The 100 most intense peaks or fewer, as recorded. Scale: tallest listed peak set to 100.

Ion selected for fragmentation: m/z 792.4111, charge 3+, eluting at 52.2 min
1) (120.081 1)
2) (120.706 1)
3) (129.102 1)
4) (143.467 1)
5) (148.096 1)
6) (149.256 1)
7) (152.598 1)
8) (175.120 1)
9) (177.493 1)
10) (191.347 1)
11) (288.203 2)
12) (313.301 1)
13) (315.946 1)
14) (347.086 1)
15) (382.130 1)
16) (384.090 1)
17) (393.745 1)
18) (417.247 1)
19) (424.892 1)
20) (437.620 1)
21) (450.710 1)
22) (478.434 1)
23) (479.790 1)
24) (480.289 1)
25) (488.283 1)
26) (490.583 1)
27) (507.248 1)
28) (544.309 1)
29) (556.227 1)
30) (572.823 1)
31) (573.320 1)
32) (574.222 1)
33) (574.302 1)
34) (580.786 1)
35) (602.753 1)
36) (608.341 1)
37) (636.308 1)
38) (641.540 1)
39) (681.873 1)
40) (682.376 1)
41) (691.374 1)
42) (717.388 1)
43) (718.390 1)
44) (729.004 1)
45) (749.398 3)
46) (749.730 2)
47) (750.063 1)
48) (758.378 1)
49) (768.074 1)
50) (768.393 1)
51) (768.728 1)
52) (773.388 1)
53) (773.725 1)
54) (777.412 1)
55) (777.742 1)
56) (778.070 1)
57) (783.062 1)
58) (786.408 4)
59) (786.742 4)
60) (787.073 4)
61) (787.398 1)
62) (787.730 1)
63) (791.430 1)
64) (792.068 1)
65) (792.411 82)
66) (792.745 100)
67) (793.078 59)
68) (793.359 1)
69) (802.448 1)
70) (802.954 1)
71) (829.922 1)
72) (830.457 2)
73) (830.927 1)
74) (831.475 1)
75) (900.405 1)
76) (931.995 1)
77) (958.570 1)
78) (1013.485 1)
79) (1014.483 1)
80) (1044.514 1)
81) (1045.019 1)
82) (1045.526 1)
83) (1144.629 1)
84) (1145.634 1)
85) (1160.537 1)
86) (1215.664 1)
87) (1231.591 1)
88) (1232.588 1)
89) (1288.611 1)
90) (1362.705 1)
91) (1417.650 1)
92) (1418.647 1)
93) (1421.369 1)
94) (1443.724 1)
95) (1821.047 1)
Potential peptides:
1) EIRDEEQLFAGEKLTQAEIR	99%
Elemental formula: C102H167N29O36
Calculated monoisotopic mass: 2374.2129 Da
Error: -0.6 ppm
Explained intensity: 95%
Bond coverage: 14 of 19
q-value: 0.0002
Order taken from the database: I2-E6, T15-Q16
Fragment assignments: imm F at 120.081; y1+ at 175.120; y2+ at 288.203; y3+ at 417.247; b7++ at 450.710; y8++ at 479.790; y8++ isotope at 480.289; y4+ at 488.283; b8++ at 507.248; y9++ at 544.309; y10++ at 572.823; y10++ isotope at 573.320; b9++ at 580.786; y11++ at 608.341; b11-NH3++ at 636.308; y12++ at 681.873; y12++ isotope at 682.376; y6+ at 717.388; y6+ isotope at 718.390; y19+++ at 749.398; y19+++ isotope at 749.730; y19+++ 2nd isotope at 750.063; b13++ at 773.388; precursor-H2O+++ at 786.408; precursor-H2O+++ isotope at 786.742; precursor-H2O+++ 2nd isotope at 787.073; precursor+++ at 792.411; precursor+++ isotope at 792.745; precursor+++ 2nd isotope at 793.078; y14++ at 802.448; y14++ isotope at 802.954; b14++ at 829.922; y7+ at 830.457; b7+ at 900.405; y8+ at 958.570; b8+ at 1013.485; b8+ isotope at 1014.483; b18++ at 1044.514; b18++ isotope at 1045.019; b18++ 2nd isotope at 1045.526; y10+ at 1144.629; y10+ isotope at 1145.634; b9+ at 1160.537; y11+ at 1215.664; b10+ at 1231.591; b10+ isotope at 1232.588; b11+ at 1288.611; b12+ at 1417.650; b12+ isotope at 1418.647

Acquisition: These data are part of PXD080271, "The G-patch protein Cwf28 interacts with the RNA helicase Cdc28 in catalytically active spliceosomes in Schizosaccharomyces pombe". The analysed material came from Schizosaccharomyces pombe. Recorded for this sample: strain: h- cwf28-TAP::KanMX4; genotype: Cwf28 C-terminally TAP-tagged; material: tandem affinity purification eluate from cells; treatment: bait: Cwf28-TAP; medium: YE + 5S, 32 °C; extract: tandem affinity purification, tryptic digest. Digestion was done with trypsin. The peptide ions were fragmented by HCD; the mass spectrometer was LTQ Orbitrap Elite.